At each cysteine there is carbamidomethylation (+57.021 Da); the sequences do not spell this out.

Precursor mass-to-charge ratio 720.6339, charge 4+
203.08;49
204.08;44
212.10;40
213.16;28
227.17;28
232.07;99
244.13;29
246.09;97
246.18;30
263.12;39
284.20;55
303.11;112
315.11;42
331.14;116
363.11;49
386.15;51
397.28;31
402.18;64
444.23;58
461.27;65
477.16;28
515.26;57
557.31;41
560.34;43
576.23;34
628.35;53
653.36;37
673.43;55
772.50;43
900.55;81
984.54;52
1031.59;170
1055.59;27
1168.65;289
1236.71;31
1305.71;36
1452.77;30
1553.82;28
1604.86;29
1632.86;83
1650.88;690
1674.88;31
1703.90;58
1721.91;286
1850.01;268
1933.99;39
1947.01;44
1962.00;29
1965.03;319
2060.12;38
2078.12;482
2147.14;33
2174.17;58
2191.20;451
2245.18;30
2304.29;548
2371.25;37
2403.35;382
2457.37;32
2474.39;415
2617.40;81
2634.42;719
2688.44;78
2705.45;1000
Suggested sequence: none found
Neutral mass: 2878.506 Da

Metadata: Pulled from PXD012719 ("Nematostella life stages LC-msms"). The sample was prepared from Nematostella vectensis. Proteins were subjected to digestion with trypsin. MS/MS acquired on Q Exactive. Peaks come from MaxQuant's processed lists, in which most multiply charged fragments are given as 1+.